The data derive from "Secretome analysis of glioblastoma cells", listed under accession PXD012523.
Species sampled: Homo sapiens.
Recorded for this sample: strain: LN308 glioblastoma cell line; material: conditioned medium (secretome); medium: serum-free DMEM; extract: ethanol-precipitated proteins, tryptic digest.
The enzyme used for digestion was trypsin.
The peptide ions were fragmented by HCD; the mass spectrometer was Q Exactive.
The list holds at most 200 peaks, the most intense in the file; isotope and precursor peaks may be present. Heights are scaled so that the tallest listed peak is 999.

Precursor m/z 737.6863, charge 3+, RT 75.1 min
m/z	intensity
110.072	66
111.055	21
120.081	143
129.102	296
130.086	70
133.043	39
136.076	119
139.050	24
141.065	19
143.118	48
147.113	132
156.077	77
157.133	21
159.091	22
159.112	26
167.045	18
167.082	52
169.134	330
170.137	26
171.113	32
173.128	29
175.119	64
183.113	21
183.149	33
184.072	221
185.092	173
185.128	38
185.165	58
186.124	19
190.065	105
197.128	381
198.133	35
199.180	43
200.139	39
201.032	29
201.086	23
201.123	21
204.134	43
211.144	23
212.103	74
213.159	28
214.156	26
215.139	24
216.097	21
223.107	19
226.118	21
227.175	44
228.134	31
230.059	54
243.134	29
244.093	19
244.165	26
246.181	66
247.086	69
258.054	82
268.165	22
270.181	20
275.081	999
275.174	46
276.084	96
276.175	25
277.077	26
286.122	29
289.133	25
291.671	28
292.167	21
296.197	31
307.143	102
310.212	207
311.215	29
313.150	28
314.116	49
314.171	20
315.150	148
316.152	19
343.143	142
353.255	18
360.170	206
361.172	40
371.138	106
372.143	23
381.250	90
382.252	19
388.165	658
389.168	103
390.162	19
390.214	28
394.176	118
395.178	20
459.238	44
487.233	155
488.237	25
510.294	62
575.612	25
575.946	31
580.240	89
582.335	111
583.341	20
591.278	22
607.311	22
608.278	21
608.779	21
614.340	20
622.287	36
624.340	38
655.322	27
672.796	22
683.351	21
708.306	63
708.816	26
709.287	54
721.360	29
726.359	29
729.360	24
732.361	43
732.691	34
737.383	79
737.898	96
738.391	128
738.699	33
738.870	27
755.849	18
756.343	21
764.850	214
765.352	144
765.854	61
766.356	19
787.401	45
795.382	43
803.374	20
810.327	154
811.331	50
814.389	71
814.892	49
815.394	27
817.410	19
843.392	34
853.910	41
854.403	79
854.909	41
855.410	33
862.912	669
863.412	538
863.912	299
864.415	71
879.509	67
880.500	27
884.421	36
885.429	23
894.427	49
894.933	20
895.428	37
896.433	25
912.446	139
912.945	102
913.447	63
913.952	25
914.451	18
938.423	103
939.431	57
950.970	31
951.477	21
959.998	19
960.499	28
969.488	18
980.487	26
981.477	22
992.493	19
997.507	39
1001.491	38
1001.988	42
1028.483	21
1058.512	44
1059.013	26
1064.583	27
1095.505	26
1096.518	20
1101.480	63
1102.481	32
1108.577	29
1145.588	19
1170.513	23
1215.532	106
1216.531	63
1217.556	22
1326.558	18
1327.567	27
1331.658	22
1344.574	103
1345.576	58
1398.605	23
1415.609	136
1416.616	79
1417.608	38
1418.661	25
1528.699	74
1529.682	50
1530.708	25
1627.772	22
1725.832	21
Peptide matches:
#1 (cam)-C(cam)GLVPVLAENYKTEGESC(cam)K (prob. 90%)
Mods: carbamidomethylation on the N-terminus, carbamidomethylation on C1 and carbamidomethylation on C18
Molecular formula: C93H151N25O33S2
Error: +1.0 ppm
Explained intensity: 67%
Backbone bonds with an ion: 17 of 18
Protein: Serotransferrin (TF, Q29443)
Organism: Bos taurus
Measured neutral mass: 2210.037 Da
Residues whose order the peaks leave open: G15-E16
Identified fragments: 129.102 = y1-18; 130.086 = y1-17; 133.043 = C(cam) immonium; 136.076 = Y immonium; 143.118 = internal GL-28; 147.113 = y1; 157.133 = internal LA-28; 169.134 = internal VP-28; 170.137 = internal VP-28 13C; 171.113 = internal GL; 185.128 = internal LA; 185.165 = internal LV-28; 190.065 = a1; 197.128 = internal VP; 198.133 = internal VP 13C; 201.086 = internal AE; 213.159 = internal LV; 216.097 = internal EN-28; 244.093 = internal EN; 247.086 = a2; 270.181 = internal GLV; 275.081 = b2; 276.084 = b2 13C; 289.133 = y2-18; 292.167 = internal YK; 296.197 = internal VPV; 307.143 = y2; 310.212 = internal LVP; 311.215 = internal LVP 13C; 314.171 = internal LAE; 360.170 = a3; 361.172 = a3 13C; 381.250 = internal PVLA; 382.252 = internal PVLA 13C; 388.165 = b3; 389.168 = b3 13C; 394.176 = y3; 395.178 = y3 13C; 459.238 = a4; 487.233 = b4; 488.237 = b4 13C; 510.294 = internal PVLAE; 580.240 = y5; 672.796 = y11^2; 683.351 = b6; 708.306 = y12^2; 709.287 = y6; 755.849 = y13-18^2; 756.343 = y13-17^2; 764.850 = y13^2; 765.352 = y13^2 13C; 765.854 = y13^2 13C2; 766.356 = y13^2 13C3; 810.327 = y7; 811.331 = y7 13C; 814.389 = y14^2; 814.892 = y14^2 13C; 815.394 = y14^2 13C2; 853.910 = y15-18^2; 854.403 = y15-17^2; 854.909 = y15-17^2 13C; 855.410 = y15-17^2 13C2; 862.912 = y15^2; 863.412 = y15^2 13C; 863.912 = y15^2 13C2; 864.415 = y15^2 13C3; 912.446 = y16^2; 912.945 = y16^2 13C; 913.447 = y16^2 13C2; 913.952 = y16^2 13C3; 938.423 = y8; 939.431 = y8 13C; 997.507 = y18^2; 1101.480 = y9; 1102.481 = y9 13C; 1215.532 = y10; 1216.531 = y10 13C; 1326.558 = y11-18; 1327.567 = y11-18 13C; 1344.574 = y11; 1345.576 = y11 13C; 1415.609 = y12; 1416.616 = y12 13C; 1417.608 = y12 13C2; 1528.699 = y13; 1627.772 = y14